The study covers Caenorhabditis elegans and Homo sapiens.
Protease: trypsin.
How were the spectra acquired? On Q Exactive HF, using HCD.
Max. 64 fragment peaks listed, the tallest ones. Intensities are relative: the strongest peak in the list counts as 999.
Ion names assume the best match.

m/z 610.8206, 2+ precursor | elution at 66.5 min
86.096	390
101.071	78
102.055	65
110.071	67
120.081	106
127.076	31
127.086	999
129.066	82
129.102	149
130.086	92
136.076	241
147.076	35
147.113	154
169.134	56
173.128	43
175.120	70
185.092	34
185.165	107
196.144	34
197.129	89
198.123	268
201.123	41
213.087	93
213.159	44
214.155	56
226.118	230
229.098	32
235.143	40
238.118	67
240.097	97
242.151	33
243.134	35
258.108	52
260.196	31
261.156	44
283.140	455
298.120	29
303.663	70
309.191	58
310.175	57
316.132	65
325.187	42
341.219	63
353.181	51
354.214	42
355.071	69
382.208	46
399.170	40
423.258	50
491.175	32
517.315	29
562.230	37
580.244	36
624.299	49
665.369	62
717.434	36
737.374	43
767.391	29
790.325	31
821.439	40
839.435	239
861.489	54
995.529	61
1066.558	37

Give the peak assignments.
147.113 → y1 +K
260.196 → y2 +L
423.258 → y3 +Y
839.435 → y7
995.529 → y9 +GV
1066.558 → y10 +A
226.118 → b2 +[Carbamidomethyl]-PA
283.140 → b3 +G
382.208 → b4 +V
129.102 → y1-H2O
130.086 → y1-NH3
127.086 → a1
198.123 → a2
354.214 → a4
101.071 → internal-AG-CO
129.066 → internal-AG
169.134 → internal-VP-CO
197.129 → internal-VP
229.098 → internal-PM
298.120 → internal-PMS-H2O
316.132 → internal-PMS
325.187 → internal-AGVP
580.244 → internal-PMSTY
86.096 → immonium L/I
136.076 → immonium Y

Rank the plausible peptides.
1. [Carbamidomethyl]-PAGVPMSTYLK (0.90)

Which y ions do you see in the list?
y1, y2, y3, y7, y9 and y10.

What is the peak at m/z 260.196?
Ion: y2. m/z: 260.196. Corresponds to the last 2 residues (LK), charge 1+.

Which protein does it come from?
Ubiquinol-cytochrome c reductase complex assembly factor 6 (UQCC6, Q69YU5, Homo sapiens), residues 2 to 12.

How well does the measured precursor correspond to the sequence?
Taking 610.8208 as the calculated m/z, the error equals -0.4 ppm.